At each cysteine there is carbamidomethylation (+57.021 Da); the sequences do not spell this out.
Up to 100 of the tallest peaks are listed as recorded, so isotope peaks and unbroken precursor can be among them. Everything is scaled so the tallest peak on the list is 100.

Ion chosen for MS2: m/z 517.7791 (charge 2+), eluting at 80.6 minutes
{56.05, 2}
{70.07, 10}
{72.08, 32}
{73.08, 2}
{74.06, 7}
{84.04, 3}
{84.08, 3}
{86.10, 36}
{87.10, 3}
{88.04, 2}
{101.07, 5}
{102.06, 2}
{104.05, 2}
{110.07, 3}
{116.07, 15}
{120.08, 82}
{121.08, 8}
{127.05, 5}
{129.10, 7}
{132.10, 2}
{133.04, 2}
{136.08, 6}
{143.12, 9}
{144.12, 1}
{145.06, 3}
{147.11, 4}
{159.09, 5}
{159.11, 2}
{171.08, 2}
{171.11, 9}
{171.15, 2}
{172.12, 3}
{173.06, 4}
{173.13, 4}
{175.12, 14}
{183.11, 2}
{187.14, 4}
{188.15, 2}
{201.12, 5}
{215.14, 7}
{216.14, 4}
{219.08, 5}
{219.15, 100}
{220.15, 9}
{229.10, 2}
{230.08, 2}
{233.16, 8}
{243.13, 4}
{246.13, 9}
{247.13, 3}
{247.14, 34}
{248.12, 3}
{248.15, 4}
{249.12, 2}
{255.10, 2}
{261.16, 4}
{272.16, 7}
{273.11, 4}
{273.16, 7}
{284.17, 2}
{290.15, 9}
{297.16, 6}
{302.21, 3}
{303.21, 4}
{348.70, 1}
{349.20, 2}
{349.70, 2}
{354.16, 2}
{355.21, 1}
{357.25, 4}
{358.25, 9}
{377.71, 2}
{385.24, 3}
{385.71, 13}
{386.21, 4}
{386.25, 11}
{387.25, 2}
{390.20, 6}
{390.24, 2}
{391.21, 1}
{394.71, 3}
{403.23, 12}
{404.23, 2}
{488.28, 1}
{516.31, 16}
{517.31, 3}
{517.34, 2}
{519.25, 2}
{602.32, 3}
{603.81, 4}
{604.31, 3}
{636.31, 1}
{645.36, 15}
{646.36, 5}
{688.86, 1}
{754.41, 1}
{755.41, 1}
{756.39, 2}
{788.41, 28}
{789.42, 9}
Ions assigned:
- imm. V, 72.08
- imm. V+i, 73.08
- imm. E-18, 84.04
- imm. L/I, 86.10
- imm. L/I+i, 87.10
- imm. D, 88.04
- imm. E, 102.06
- imm. F, 120.08
- imm. F+i, 121.08
- y1, 175.12
- VE(+14.02)-28 internal, 215.14
- a2, 219.15
- a2+i, 220.15
- VE(+14.02) internal, 243.13
- b2, 247.14
- b2+i, 248.15
- E(+14.02)E-18 internal, 255.10
- E(+14.02)E internal, 273.11
- y2, 290.15
- y6-18(2+), 385.71
- y6-18(2+)+i, 386.21
- b3, 390.20
- b3+i, 391.21
- y6(2+), 394.71
- y3, 403.23
- y3+i, 404.23
- y5, 645.36
- y5+i, 646.36
- y6, 788.41
- y6+i, 789.42
Call: FVE(+14.02)ELIDR (prob. 0.90)
Modified residues: methylation on E3
Formula: C47H75N11O15
Error: -0.7 ppm
Share of listed intensity explained: 62%
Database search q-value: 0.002
Neutral mass: 1033.544 Da

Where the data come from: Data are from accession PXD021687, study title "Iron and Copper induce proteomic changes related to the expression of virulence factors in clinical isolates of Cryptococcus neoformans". Species of origin: Cryptococcus neoformans VNI. Sample details: strain: clinical isolate 2807 (VNI); material: cytoplasmic protein extract of yeast cells; medium: minimal medium. The sample was digested using trypsin. Acquisition instrument: Q Exactive HF.